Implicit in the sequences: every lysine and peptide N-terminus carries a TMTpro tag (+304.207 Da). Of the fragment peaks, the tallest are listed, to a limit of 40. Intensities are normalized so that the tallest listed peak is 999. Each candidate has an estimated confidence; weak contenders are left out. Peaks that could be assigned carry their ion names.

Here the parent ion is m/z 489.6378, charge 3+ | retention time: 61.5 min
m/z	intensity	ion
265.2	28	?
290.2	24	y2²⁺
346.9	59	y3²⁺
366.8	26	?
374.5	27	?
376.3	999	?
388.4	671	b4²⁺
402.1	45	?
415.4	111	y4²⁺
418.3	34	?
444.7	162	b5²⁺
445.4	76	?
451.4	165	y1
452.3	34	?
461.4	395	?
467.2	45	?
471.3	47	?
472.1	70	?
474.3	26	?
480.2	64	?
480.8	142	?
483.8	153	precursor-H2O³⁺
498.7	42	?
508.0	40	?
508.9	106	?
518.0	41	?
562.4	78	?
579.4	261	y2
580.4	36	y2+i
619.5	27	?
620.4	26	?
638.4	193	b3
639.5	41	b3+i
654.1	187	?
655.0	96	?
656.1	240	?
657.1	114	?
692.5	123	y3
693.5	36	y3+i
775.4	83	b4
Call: FSVHIQK
Est. probability: 95%
PTMs: only the fixed ones | Elemental formula: C56[13C]14H113N13[15N]4O16 | Intensity explained: 41% | Bonds covered: 4 of 6 | Species: Drosophila melanogaster | Observed mass: 1465.892 Da

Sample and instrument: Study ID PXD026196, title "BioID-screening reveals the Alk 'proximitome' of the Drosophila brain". The sample under study is from Drosophila melanogaster. The study maps proteins in proximity to the receptor tyrosine kinase Alk in the Drosophila larval brain by in vivo proximity labelling with BirA*, TurboID and miniTurbo fused to endogenous Alk via CRISPR/Cas9 knock-in. Biotinylated proteins were enriched on streptavidin and quantified by multiplexed TMTpro LC-MS/MS against control brains. The sample: material: larval brain; extract: streptavidin pull-down of biotinylated proteins. Proteolysis: trypsin. The instrument was Orbitrap Fusion Lumos, and the fragmentation method was CID. Fragment m/z values are accurate only to about 0.5.